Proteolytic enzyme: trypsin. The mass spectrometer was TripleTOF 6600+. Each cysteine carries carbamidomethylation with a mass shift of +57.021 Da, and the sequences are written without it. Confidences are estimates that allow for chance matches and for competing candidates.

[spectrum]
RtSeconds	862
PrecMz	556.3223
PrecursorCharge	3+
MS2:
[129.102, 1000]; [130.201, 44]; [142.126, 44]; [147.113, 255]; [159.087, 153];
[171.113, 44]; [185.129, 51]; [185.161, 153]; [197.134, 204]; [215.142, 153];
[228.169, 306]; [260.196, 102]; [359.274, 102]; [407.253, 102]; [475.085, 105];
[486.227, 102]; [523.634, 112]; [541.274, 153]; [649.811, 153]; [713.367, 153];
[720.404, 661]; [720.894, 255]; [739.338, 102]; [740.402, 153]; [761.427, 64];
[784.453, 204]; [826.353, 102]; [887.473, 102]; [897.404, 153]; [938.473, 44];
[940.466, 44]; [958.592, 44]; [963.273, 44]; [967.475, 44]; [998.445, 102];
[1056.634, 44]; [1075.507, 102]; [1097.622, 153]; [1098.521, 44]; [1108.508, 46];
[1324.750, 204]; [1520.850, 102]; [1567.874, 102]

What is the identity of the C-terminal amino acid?
Lysine [K].

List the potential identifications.
VKDVKPLFEHDVIK
Match confidence: high
Other possibilities: none

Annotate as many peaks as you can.
- 129.102: y1-H2O
- 720.404: y12²⁺
- 228.169: b2
- 147.113: y1
- 784.453: y13²⁺
- 1324.750: y11
- 740.402: y6
- 260.196: y2
- 739.338: internal PLFEHD
- 887.473: y7
- 1520.850: b13
- 1567.874: y13

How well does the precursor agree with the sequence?
Expected m/z 556.3224; deviation -0.2 ppm.

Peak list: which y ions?
y1, y2, y6, y7, y11, y12 and y13.